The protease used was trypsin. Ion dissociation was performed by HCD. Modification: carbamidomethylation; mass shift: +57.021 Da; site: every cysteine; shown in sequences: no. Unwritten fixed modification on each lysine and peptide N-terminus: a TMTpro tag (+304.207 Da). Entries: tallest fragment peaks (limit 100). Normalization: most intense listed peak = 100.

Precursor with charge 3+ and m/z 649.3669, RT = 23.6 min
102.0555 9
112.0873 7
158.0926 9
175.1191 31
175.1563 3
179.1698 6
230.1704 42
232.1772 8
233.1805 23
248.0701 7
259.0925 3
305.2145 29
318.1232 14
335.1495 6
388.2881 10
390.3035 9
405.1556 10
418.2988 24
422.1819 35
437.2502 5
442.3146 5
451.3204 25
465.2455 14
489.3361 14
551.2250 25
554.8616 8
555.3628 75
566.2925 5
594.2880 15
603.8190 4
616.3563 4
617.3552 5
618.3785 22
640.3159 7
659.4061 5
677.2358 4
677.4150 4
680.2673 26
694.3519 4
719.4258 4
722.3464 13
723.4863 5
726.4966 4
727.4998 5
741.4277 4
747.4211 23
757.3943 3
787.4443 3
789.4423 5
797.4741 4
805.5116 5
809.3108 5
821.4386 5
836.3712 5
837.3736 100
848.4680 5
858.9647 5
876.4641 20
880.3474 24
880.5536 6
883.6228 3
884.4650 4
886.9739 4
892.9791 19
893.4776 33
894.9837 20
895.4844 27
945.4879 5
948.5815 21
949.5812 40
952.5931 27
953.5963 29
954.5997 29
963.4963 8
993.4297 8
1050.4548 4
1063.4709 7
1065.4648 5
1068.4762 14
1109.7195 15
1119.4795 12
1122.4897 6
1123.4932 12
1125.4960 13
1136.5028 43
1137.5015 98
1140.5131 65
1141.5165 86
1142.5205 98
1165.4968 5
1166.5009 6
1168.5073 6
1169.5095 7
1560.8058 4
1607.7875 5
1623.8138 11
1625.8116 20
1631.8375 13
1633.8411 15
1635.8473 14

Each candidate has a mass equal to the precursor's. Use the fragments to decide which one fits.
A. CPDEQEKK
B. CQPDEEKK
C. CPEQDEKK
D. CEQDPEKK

Pick D, CEQDPEKK. b and y ion matches: 6 for A, 6 for B, 6 for C and 11 for D.

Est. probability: 99%
Assignments:
y1 451.3204
y2 883.6228
y2²⁺ 442.3146
y4 1109.7195
y4²⁺ 555.3628
y7²⁺ 741.4277
b1 465.2455
b2 594.2880
b3 722.3464
b4 837.3736
b6 1063.4709
a1 437.2502
a2 566.2925
a3 694.3519
imm. E 102.0555
cleaved tag 305.2145
Looks chimeric with: LAEEESCR, 2+, precursor 649.32. Ions: y1 175.1191, y2 335.1495, y3 422.1819, b2 489.3361, y4 551.2250, b3 618.3785, y5 680.2673, b4 747.4211, y6 809.3108, b5 876.4641, y7 880.3474, b6 963.4963